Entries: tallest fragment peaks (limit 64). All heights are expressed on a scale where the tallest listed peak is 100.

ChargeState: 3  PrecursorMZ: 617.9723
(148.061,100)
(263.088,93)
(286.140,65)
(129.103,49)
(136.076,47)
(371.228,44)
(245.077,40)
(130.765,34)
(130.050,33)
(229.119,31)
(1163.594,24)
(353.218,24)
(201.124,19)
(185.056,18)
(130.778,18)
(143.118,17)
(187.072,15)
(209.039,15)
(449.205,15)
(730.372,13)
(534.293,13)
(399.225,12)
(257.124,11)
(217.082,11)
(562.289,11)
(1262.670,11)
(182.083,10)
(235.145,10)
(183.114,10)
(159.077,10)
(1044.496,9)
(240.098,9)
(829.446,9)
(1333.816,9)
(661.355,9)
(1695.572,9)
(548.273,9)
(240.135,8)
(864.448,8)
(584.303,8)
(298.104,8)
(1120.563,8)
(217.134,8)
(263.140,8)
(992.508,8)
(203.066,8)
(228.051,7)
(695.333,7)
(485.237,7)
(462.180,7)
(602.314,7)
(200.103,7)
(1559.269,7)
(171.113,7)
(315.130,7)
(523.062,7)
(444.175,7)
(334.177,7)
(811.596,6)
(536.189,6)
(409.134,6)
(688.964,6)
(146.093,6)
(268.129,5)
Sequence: LDGIYVSEKGTVQQADE
Match confidence: very strong
Modified residues: none; Elemental formula: C79H126N20O31; Precursor mass error: +2.8 ppm; Matched intensity: 66%; Backbone bonds with an ion: 10 of 16; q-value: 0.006; Protein's organism: Homo sapiens
Ions assigned: 130.050 -> y1-H2O, 136.076 -> imm. Y, 143.118 -> internal GI-CO, 148.061 -> y1, 159.077 -> internal GT, 171.113 -> internal GI, 187.072 -> internal AD, 200.103 -> internal QA, 201.124 -> a2, 217.082 -> internal SE, 229.119 -> b2, 235.145 -> internal YV-CO, 245.077 -> y2-H2O, 257.124 -> internal QQ, 263.088 -> y2, 263.140 -> internal YV, 268.129 -> b3-H2O, 286.140 -> b3, 315.130 -> internal QAD, 334.177 -> internal GIY, 371.228 -> a4, 399.225 -> b4, 444.175 -> y4-H2O, 449.205 -> internal DGIY, 462.180 -> y4, 534.293 -> a5, 562.289 -> b5, 661.355 -> b6, 730.372 -> b7-H2O, 1163.594 -> b11, 1262.670 -> b12

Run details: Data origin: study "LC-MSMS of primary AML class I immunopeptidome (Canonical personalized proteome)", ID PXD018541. Source species: Homo sapiens. Conditions of this sample: material: leukemic blasts; clinical group: acute myeloid leukemia; extract: MHC class I peptides. No enzymatic digestion preceded the measurement of these peptides. The measurements were made on Q Exactive HF.